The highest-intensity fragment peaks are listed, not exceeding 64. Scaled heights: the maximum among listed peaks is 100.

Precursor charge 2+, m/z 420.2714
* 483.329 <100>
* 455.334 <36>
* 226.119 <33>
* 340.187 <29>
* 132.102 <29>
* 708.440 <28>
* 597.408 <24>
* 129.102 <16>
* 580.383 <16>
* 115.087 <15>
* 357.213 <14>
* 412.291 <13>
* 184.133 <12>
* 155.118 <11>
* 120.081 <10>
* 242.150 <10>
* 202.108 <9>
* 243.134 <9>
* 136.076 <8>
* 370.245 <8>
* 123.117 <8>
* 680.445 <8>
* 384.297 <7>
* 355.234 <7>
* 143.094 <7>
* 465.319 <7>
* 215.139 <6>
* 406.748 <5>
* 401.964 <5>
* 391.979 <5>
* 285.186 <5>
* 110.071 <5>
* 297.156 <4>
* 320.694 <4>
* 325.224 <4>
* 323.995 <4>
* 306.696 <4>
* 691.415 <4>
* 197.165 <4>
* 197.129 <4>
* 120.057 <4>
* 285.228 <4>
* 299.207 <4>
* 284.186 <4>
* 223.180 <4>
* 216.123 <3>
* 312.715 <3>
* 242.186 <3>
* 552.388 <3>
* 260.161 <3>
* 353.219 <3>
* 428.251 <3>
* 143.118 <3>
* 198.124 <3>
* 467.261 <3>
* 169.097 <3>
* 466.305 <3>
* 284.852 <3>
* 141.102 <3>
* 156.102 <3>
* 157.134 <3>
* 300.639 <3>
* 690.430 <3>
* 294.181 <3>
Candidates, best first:
* KLGLAPQI - 0.50
* KLGIAPQI - 0.50
Precursor neutral mass: 838.528 Da
Identified fragments (top candidate):
ion	m/z
y1	132.102
internal AP-CO	141.102
internal AP	169.097
internal PQ-CO	198.124
internal PQ	226.119
y2-H2O	242.150
b2	242.186
y2-NH3	243.134
y2	260.161
internal APQ	297.156
b3	299.207
y3-NH3	340.187
internal LGLA	355.234
y3	357.213
a4	384.297
b4	412.291
y4	428.251
a5	455.334
b5-H2O	465.319
b5-NH3	466.305
b5	483.329
a6	552.388
b6	580.383
a7	680.445
b7-H2O	690.430
b7-NH3	691.415
b7	708.440

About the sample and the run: Sample from Homo sapiens. Experimental condition: extract: HLA-I bound peptides (immunoprecipitation). Proteolytic digestion was not part of the sample preparation. Recorded with HCD fragmentation (instrument: Orbitrap Fusion Lumos).